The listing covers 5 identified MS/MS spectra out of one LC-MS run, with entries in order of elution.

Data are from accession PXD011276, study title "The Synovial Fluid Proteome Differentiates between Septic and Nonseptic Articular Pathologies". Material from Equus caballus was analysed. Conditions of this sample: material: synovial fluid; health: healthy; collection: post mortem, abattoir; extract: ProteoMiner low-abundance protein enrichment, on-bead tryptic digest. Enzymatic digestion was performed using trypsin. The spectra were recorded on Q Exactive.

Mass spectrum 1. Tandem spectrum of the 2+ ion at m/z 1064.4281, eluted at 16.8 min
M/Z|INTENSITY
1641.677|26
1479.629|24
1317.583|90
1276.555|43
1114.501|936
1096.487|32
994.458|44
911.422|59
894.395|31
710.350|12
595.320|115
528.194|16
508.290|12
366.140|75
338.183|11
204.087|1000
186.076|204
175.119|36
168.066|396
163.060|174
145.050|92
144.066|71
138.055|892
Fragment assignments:
175.119 y1 +R
338.183 y2 +Y
508.290 y4 +GI
595.320 y5 +S
710.350 y6 +D
138.055 oxonium HexNAc fragment
144.066 oxonium HexNAc fragment
168.066 oxonium HexNAc-2H2O
186.076 oxonium HexNAc-H2O
204.087 oxonium HexNAc
366.140 oxonium HexHexNAc
528.194 oxonium Hex2HexNAc
911.422 Y0
1114.501 Y1
1317.583 Y2
1479.629 Y3
1641.677 Y4
Call: SN(+1216.42)DSGIYR 90%
Precursor error: +2.0 ppm
Protein match: Aggrecan core protein (ACAN, F7C3C6)
Position in protein: 125-132
Residues whose order the peaks leave open: S1-N2, G5-I6

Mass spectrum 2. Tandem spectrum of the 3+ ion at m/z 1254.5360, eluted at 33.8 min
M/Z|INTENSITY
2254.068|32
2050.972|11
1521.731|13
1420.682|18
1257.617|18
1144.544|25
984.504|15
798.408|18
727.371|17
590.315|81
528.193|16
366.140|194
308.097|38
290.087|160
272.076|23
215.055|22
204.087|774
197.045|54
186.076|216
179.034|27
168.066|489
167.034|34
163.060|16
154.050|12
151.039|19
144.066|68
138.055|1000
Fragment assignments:
590.315 y6
727.371 y7 +H
798.408 y8 +A
984.504 y10 +SV
1144.544 y11 +C(+57.02)
1257.617 y12 +I
1420.682 y13 +Y
1521.731 y14 +T
138.055 oxonium HexNAc fragment
144.066 oxonium HexNAc fragment
168.066 oxonium HexNAc-2H2O
186.076 oxonium HexNAc-H2O
204.087 oxonium HexNAc
366.140 oxonium HexHexNAc
528.193 oxonium Hex2HexNAc
2050.972 Y0
2254.068 Y1
Call: SSLNQTYIC(+57.02)SVAHPASSTK plus an N-glycan near 1711 Da; its composition is open 90%

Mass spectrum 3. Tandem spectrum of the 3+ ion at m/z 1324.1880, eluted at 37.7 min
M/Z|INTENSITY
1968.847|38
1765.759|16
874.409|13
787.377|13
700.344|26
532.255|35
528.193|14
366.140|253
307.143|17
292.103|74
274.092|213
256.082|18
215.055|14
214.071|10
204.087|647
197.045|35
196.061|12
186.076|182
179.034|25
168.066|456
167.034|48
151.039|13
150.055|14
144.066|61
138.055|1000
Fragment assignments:
307.143 y2 +C(+57.02)K
532.255 y4 +PQ
700.344 y6 +PA
787.377 y7 +S
874.409 y8 +S
138.055 oxonium HexNAc fragment
144.066 oxonium HexNAc fragment
168.066 oxonium HexNAc-2H2O
186.076 oxonium HexNAc-H2O
204.087 oxonium HexNAc
274.092 oxonium NeuAc-H2O
292.103 oxonium NeuAc
366.140 oxonium HexHexNAc
528.193 oxonium Hex2HexNAc
1765.759 Y0
1968.847 Y1
Call: LSC(+57.02)N(+2204.77)SSGWSSPAPQC(+57.02)K 90%
Precursor error: +3.5 ppm
Protein match: Complement component 4 binding protein alpha (C4BPA, A0A3Q2HVB6)
Position in protein: 583-598
Residues whose order the peaks leave open: L1-W8, P11-A12, P13-Q14, C15-K16

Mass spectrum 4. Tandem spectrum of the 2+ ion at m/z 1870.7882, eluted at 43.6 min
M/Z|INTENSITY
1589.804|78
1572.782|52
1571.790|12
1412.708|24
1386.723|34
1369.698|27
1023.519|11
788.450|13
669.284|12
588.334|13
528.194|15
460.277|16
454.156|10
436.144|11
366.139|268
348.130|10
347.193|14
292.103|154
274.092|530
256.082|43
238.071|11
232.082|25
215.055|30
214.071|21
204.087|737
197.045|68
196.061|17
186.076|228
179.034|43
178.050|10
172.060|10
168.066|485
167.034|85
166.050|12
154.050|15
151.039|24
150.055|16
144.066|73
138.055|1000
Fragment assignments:
347.193 y3 +AEK
460.277 y4 +L
588.334 y5 +Q
788.450 y7 +SL
669.284 b6-NH3
1023.519 b9-NH3
138.055 oxonium HexNAc fragment
144.066 oxonium HexNAc fragment
168.066 oxonium HexNAc-2H2O
186.076 oxonium HexNAc-H2O
204.087 oxonium HexNAc
366.139 oxonium HexHexNAc
528.194 oxonium Hex2HexNAc
1386.723 Y0
1589.804 Y1
Call: QELNNSLQLAEK plus an N-glycan near 2353 Da; its composition is open, taking the precursor as the M+1 isotope peak 90%

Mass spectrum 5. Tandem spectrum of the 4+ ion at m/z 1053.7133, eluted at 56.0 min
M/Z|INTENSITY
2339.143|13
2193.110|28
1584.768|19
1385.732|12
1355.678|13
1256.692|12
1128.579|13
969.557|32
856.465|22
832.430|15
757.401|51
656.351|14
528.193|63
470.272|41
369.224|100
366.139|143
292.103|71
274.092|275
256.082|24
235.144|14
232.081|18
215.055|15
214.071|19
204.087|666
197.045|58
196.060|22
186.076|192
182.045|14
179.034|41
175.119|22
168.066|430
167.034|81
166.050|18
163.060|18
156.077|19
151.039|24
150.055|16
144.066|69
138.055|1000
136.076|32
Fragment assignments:
175.119 y1 +R
369.224 y3 +PP
470.272 y4 +T
656.351 y5 +W
757.401 y6 +T
856.465 y7 +V
969.557 y8 +I
1256.692 y11 +STV
1385.732 y12 +E
138.055 oxonium HexNAc fragment
144.066 oxonium HexNAc fragment
168.066 oxonium HexNAc-2H2O
186.076 oxonium HexNAc-H2O
204.087 oxonium HexNAc
274.092 oxonium NeuAc-H2O
292.103 oxonium NeuAc
366.139 oxonium HexHexNAc
528.193 oxonium Hex2HexNAc
2193.110 Y1
2339.143 Y1+Fuc
Call: FIN(+2221.79)ETESTVIVTWTPPR 90%
Precursor error: +3.7 ppm
Protein match: Fibronectin (FN1, Q28377)
Position in protein: 1005-1021
Residues whose order the peaks leave open: F1-T5, S7-V9